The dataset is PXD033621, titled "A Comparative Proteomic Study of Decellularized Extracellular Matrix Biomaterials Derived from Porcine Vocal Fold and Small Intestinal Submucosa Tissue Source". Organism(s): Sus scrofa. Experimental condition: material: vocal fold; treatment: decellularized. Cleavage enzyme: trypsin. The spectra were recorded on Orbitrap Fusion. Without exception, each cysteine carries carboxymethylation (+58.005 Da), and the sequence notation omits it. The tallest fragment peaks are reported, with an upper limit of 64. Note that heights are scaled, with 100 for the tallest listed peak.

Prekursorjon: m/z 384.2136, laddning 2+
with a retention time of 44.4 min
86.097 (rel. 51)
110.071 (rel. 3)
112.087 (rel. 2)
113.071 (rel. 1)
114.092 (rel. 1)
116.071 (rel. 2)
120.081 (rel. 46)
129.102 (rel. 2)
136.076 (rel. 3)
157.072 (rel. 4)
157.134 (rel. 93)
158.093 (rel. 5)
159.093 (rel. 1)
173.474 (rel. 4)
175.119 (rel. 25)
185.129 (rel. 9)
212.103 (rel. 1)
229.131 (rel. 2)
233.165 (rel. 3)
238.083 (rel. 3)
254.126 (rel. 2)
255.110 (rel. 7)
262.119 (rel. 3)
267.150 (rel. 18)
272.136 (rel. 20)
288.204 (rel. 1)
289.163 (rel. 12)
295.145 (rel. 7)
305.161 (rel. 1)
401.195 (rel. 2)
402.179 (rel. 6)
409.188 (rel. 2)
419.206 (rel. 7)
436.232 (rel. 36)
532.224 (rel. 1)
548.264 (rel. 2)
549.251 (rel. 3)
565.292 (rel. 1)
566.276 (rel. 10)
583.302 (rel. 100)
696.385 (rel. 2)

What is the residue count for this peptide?
7 residues.

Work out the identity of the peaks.
| m/z | ion |
|---|---|
| 86.097 | imm. L/I |
| 112.087 | imm. R-17 |
| 120.081 | imm. F |
| 157.134 | a2 |
| 158.093 | y1-17 |
| 175.119 | y1 |
| 185.129 | b2 |
| 262.119 | internal FGG |
| 267.150 | internal FF-28 |
| 272.136 | y3-17 |
| 289.163 | y3 |
| 295.145 | internal FF |
| 409.188 | internal FFGG |
| 419.206 | y4-17 |
| 436.232 | y4 |
| 566.276 | y5-17 |
| 583.302 | y5 |
| 696.385 | y6 |

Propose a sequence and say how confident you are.
1) ALFFGGR - 99%

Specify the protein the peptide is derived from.
tRNA endonuclease ANKZF1 (A0A8D1BZQ2), residues 395 to 401 (shared; other genes: 6).

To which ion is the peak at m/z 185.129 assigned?
The m/z 185.129 peak is b2, meaning the first 2 residues (AL), charge 1+.

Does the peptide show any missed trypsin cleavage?
No.

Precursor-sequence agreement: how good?
The expected m/z is 384.2136, making the error 0.0 ppm.